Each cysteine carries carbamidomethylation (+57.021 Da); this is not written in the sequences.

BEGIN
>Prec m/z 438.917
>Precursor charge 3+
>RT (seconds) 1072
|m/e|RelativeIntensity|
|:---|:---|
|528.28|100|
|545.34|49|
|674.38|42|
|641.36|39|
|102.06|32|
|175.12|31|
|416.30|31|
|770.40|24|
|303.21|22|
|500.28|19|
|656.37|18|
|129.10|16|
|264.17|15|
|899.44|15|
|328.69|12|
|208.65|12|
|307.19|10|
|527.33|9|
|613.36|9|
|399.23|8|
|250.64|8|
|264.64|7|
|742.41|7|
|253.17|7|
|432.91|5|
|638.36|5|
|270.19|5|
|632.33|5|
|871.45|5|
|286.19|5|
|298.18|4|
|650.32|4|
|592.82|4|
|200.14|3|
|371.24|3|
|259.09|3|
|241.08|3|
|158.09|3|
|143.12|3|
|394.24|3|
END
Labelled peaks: 102.06 = E immonium, 158.09 = y1-NH3, 175.12 = y1, 200.14 = y3-NH3++, 208.65 = y3++, 241.08 = internal EE-H2O, 253.17 = b2-NH3, 259.09 = internal EE, 264.17 = y4-H2O++, 264.64 = b4++, 270.19 = b2, 286.19 = y2-NH3, 303.21 = y2, 328.69 = y5-H2O++, 371.24 = a3, 394.24 = y6++, 399.23 = b3, 416.30 = y3, 432.91 = prec-H2O+++, 500.28 = a4, 527.33 = y4-H2O, 528.28 = b4, 545.34 = y4, 592.82 = y9-NH3++, 613.36 = a5, 641.36 = b5, 656.37 = y5-H2O, 674.38 = y5, 742.41 = a6, 770.40 = b6, 871.45 = a7, 899.44 = b7
Best match: LREEIEELKR
Match confidence: 0.99
PTMs: none
Formula: C56H99N17O19
Intensity explained: 91%
Bond coverage: 8 of 9
Source protein: General vesicular transport factor p115 (USO1, O60763)
Taxon: Homo sapiens
Residues the ladder does not order: L1-R2

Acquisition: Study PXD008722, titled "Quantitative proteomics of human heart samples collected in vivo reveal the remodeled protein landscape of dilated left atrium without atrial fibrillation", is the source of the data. Organism: Homo sapiens. Sample details: material: right atrium biopsy; clinical group: mitral valve regurgitation; fraction: 10. The protein sample was treated with trypsin for digestion. Acquired on Q Exactive with HCD.